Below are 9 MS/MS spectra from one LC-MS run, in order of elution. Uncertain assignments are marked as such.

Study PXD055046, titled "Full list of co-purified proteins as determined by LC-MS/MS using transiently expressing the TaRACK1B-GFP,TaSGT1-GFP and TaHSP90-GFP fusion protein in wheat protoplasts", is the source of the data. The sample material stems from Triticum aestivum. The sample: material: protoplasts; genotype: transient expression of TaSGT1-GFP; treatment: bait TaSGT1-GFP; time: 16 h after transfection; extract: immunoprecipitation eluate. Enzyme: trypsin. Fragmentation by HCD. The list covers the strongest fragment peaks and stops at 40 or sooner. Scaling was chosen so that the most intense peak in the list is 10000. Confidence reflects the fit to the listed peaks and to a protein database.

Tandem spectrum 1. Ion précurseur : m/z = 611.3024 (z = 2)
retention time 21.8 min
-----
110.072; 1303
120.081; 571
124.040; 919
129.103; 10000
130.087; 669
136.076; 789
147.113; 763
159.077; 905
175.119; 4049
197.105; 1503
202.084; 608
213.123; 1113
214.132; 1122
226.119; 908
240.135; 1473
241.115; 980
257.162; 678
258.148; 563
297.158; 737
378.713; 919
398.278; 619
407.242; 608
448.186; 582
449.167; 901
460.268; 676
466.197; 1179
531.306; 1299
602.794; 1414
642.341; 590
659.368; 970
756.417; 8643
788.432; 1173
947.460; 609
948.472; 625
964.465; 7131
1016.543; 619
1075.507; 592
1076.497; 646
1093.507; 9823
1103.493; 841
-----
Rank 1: GM[Oxidation]EVAQATLER selected as M+1
Conf.: very low, 30%
Competing matches: KEETKSEGGEK (very low, 25%)
More than one peptide fits the precursor and some of the fragments.
Peaks accounted for under the best match: 175.119 is y1, 788.432 is y7, 1016.543 is y9

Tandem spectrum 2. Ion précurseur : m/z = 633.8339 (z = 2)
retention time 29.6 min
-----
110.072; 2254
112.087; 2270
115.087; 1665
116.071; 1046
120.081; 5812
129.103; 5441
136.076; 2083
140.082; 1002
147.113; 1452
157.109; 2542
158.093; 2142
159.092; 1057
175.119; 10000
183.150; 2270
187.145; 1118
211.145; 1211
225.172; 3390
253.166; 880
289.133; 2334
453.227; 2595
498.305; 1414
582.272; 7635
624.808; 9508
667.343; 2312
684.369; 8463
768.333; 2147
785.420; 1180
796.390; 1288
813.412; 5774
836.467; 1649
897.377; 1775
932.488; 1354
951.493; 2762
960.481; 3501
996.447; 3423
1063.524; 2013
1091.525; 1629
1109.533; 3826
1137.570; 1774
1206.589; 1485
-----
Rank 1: KWDGAVYASIR selected as M+1
Conf.: fairly high, 85%
Mods: none; Chemical formula: C58H88N16O16; Monoisotopic mass: 1264.6564 Da; Order not shown by the fragments: G4-I10
Peaks accounted for: 175.119 is y1, 951.493 is y9, 157.109 is y1-H2O, 112.087 is imm R-NH3, 158.093 is y1-NH3, 136.076 is imm Y, 1137.570 is y10, 836.467 is y8, 159.092 is imm W

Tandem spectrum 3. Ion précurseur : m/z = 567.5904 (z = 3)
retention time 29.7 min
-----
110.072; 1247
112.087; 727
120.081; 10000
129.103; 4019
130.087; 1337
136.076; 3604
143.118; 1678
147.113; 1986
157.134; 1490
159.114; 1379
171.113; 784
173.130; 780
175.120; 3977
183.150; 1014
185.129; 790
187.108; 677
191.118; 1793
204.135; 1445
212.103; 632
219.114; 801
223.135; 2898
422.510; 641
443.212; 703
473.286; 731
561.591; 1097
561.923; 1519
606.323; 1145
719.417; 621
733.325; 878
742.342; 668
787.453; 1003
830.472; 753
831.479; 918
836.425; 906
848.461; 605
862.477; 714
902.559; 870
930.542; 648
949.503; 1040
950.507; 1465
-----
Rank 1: none found

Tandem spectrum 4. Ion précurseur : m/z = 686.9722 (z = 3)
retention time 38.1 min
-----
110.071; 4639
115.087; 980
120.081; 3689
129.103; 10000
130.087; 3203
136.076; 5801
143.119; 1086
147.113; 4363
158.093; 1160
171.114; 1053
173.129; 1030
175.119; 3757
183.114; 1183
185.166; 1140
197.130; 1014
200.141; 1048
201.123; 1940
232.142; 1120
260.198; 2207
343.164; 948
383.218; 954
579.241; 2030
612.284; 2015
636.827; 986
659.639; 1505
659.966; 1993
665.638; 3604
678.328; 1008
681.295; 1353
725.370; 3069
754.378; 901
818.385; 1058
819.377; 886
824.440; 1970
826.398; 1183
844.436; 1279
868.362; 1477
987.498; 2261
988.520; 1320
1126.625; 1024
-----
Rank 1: RGM[Oxidation]SQLELEDEVQDDLK + a potassium ion in place of a proton (+37.956 Da) (site open)
Conf.: low, 40%
Peaks accounted for: 129.103 is y1-H2O, 147.113 is y1, 665.638 is prec-CH4SO+++, 130.087 is y1-NH3, 260.198 is y2, 681.295 is prec-NH3+++, 818.385 is b7

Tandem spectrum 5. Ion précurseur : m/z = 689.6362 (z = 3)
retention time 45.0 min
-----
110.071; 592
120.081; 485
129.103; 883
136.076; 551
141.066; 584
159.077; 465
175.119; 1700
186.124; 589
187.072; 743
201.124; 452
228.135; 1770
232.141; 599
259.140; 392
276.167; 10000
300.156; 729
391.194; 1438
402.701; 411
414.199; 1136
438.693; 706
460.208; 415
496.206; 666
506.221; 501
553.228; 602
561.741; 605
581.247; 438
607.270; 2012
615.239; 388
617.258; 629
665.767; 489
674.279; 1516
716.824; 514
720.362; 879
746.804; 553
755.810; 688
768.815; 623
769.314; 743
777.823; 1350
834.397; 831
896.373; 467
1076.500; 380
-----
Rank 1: ADLNVPLDDNQNITDDTR with a potassium ion in place of a proton (+37.956 Da); the site is not settled
Conf.: fairly high, 90%
Peaks accounted for: 276.167 is y2, 607.270 is y5, 228.135 is internal LN, 175.119 is y1, 391.194 is y3, 777.823 is y13++, 414.199 is b4, 834.397 is y7, 187.072 is b2, 769.314 is y13-NH3++, 300.156 is b3, 768.815 is y13-H2O++, 506.221 is y4, 159.077 is a2, 259.140 is y2-NH3, 1076.500 is y9

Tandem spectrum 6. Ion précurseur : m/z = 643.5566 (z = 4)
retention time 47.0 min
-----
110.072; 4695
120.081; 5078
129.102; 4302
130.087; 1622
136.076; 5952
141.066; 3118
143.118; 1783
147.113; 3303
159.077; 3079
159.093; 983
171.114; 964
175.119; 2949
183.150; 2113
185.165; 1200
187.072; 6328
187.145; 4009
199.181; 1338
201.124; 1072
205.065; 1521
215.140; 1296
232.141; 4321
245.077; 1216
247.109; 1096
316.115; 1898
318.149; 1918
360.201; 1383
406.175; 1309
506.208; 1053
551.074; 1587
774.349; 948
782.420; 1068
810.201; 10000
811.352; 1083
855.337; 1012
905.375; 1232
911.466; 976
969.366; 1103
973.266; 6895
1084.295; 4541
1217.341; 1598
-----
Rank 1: LSRPNVDELGYADSVSVEEIGGAR and a potassium ion in place of a proton (+37.956 Da), position not fixed by the fragments
Conf.: low, 40%
Peaks accounted for: 136.076 is imm Y, 175.119 is y1, 360.201 is y4, 201.124 is b2, 782.420 is b7, 911.466 is b8, 774.349 is y15++

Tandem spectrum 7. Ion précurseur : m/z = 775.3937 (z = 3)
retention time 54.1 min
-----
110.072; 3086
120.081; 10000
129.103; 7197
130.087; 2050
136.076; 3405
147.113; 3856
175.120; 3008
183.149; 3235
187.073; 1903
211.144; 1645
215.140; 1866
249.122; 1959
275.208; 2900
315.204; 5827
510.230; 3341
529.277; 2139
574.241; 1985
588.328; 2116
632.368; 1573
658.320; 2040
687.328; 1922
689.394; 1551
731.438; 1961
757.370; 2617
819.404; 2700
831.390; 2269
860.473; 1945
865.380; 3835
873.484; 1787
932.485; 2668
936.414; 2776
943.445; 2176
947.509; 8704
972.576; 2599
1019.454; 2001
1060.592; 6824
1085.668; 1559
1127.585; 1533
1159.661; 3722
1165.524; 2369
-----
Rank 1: YRDAEAILVNSFDAVEPDAAR selected as M+2
Conf.: medium, 70%
Competing matches: YRDAEAILVN[Deamidated]SFDAVEPDAAR selected as M+1 (very low, 5%)
The extra dalton could be deamidation or an isotope peak.
Peaks accounted for under the best match: 120.081 is imm F, 136.076 is imm Y, 175.120 is y1, 819.404 is b7, 932.485 is b8, 757.370 is y7, 943.445 is y9, 529.277 is y5, 658.320 is y6, 687.328 is y13-NH3++, 1127.585 is b10-H2O

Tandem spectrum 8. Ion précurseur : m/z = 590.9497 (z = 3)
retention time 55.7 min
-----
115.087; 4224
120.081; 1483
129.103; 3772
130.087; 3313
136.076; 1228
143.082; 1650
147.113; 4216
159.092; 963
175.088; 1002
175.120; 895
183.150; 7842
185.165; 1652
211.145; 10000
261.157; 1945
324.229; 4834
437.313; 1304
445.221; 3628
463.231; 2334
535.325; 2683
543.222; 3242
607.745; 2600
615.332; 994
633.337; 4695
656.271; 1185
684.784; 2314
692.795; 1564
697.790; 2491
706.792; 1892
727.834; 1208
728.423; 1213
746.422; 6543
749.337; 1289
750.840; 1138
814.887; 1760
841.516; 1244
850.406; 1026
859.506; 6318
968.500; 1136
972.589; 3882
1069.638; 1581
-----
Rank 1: AAGASWIQFDEPTLVK + a calcium ion in place of two protons (+37.947 Da) (site open)
Conf.: low, 40%
Peaks accounted for: 115.087 is a2, 147.113 is y1, 129.103 is y1-H2O, 130.087 is y1-NH3, 814.887 is y14++, 143.082 is b2, 120.081 is imm F, 850.406 is y15++, 159.092 is imm W

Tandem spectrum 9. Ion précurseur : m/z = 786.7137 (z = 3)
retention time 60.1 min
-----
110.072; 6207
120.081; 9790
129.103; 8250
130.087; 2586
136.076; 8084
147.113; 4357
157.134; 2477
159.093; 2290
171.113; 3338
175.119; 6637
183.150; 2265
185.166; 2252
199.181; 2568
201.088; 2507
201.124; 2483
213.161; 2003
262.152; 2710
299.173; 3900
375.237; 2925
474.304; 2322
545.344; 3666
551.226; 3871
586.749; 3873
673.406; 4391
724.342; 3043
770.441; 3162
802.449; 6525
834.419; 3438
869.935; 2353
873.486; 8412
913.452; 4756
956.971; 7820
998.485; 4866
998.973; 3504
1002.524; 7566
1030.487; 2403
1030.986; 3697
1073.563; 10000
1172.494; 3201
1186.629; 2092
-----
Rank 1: LGQM[Oxidation]SSASATEALAEAEQAVLSR + a sodium ion in place of a proton (+21.982 Da) (site open)
Conf.: fairly high, 90%
Peaks accounted for: 1073.563 is y10, 873.486 is y8, 956.971 is y19++, 1002.524 is y9, 175.119 is y1, 802.449 is y7, 998.485 is y20-CH4SO++, 913.452 is y18++, 673.406 is y6, 299.173 is b3, 1030.986 is y20++ isotope, 545.344 is y5, 834.419 is y16++, 171.113 is b2, 1172.494 is b12, 375.237 is y3, 262.152 is y2, 201.088 is internal AE, 201.124 is internal LS, 1030.487 is y20++, 869.935 is y17++, 474.304 is y4, 185.166 is internal VL-CO, 213.161 is internal VL